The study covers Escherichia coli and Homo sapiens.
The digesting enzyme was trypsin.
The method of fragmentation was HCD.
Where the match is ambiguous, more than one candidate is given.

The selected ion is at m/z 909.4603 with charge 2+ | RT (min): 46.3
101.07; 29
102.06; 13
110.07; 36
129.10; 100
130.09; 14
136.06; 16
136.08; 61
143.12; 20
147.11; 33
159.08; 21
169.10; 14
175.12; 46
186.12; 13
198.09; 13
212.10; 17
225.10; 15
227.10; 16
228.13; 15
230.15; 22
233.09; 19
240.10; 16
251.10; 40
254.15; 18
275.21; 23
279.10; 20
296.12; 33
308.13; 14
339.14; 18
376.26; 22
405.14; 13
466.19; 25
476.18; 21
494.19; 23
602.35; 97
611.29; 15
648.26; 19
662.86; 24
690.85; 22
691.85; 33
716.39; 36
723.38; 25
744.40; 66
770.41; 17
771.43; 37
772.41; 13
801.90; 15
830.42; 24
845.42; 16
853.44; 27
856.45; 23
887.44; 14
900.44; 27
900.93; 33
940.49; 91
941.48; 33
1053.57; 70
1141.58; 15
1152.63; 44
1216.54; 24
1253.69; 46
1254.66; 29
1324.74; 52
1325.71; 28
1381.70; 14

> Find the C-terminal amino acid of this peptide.
The residue is lysine (K).

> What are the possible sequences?
ASGN(deam)YATVISHNPETKK, 99%

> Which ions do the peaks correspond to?
102.06 is imm(E), 110.07 is imm(H), 129.10 is y(1)-18, 130.09 is y(1)-17, 136.08 is imm(Y), 147.11 is y(1), 159.08 is b(2), 198.09 is b(3)-18, 212.10 is int NP, 225.10 is int SH, 227.10 is int PE, 230.15 is int TK, 251.10 is int N(deam)Y-28, 275.21 is y(2), 279.10 is int N(deam)Y, 339.14 is int SHN, 376.26 is y(3), 466.19 is a(5), 476.18 is b(5)-18, 494.19 is b(5), 602.35 is y(5), 648.26 is b(7)-18, 662.86 is y(12)^2+, 716.39 is y(6), 744.40 is y(13)^2+, 801.90 is y(14)^2+, 830.42 is y(15)^2+, 853.44 is y(7), 900.44 is prec-18^2+, 900.93 is prec-17^2+, 940.49 is y(8), 1053.57 is y(9), 1152.63 is y(10), 1216.54 is b(12), 1253.69 is y(11), 1324.74 is y(12)

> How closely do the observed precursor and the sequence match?
The calculated m/z equals 909.4550; accordingly, the error equals +5.8 ppm.

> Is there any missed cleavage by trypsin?
1 in total, after K16.

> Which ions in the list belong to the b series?
b2, b5 and b12.